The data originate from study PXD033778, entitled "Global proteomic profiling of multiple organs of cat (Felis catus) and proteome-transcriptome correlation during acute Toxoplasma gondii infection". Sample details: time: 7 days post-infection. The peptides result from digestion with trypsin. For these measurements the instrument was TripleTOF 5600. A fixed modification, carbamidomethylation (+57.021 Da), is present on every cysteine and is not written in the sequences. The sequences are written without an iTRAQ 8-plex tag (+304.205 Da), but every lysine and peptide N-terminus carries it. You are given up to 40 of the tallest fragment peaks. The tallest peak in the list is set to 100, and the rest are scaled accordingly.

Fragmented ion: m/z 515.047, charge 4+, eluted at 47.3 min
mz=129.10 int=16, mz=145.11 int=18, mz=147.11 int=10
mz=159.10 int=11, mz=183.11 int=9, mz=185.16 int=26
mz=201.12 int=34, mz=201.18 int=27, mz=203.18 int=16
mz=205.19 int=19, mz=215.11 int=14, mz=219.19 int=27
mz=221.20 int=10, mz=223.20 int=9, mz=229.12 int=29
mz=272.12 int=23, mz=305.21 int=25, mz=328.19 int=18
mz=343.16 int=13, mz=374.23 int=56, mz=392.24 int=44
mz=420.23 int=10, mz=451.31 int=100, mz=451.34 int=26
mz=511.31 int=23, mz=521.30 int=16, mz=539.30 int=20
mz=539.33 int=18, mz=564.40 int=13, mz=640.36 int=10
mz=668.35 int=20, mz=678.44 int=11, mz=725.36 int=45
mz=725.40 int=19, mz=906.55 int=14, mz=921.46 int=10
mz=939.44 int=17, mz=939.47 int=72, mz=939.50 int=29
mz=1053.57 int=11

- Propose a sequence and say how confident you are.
  SFEGVDIVIDNLK
Certainty: almost certain, 99%

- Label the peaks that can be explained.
  y1	451.31
y2	564.40
y3	678.44
y5	906.55
b1	392.24
b3	668.35
b6	939.47
b2-18	521.30
b6-18	921.46
a2	511.31
a3	640.36
GVD internal	272.12
IDN internal	343.16

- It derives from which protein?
  WDFY family member 4 (WDFY4, A0ABI7WG71), residues 1674 to 1686.